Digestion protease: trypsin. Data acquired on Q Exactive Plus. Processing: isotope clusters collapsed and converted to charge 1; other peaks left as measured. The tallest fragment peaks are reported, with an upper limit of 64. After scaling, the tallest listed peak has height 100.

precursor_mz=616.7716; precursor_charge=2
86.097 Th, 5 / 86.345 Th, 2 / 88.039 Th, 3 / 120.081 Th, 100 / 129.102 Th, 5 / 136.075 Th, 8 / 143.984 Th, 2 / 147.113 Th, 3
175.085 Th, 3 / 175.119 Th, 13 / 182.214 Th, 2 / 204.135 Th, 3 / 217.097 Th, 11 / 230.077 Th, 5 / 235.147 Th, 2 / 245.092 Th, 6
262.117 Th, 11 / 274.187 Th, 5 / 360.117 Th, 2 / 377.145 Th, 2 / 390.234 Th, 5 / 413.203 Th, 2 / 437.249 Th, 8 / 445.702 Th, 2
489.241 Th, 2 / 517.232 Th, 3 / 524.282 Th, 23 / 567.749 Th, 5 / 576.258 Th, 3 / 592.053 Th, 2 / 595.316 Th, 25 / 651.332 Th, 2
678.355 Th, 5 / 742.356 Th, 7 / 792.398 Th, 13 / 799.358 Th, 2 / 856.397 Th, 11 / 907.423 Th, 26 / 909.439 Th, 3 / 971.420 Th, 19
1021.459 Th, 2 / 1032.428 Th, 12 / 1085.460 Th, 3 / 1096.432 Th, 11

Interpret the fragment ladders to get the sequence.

For the precursor at m/z 616.7716 in charge state 2+, the neutral mass is 1231.529 Da.

y series, C-terminal residue first, counted from water plus a proton (19.018):
y1 175.119: +156.101 = R
y2 274.187: +99.068 = V
y3 437.249: +163.062 = Y
y4 524.282: +87.033 = S
y5 595.316: +71.034 = A
y6 742.356: +147.040 = M(+15.99)
y7 856.397: +114.041 = N
y8 971.420: +115.023 = D
y9 1085.460: +114.040 = N
Going from the last y ion to the whole peptide (MH+): 147.08 = F

With a proton (1.007) as the starting point, the b ladder from the N-terminus reads:
b2 262.117: +261.110 = a gap consistent with F + N
b3 377.145: +115.028 = D

We match the spectrum to FNDNM[Oxidation]ASYVR, calculated mass 1231.529 Da.

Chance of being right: 0.99
Ion assignments:
- 88.039: imm(D)
- 120.081: imm(F)
- 136.075: imm(Y)
- 175.119: y(1)
- 230.077: ND internal
- 245.092: b(2)-NH3
- 262.117: b(2)
- 274.187: y(2)
- 360.117: b(3)-NH3
- 377.145: b(3)
- 437.249: y(3)
- 524.282: y(4)
- 595.316: y(5)
- 678.355: y(6)-CH4SO
- 742.356: y(6)
- 792.398: y(7)-CH4SO
- 856.397: y(7)
- 907.423: y(8)-CH4SO
- 971.420: y(8)
- 1085.460: y(9)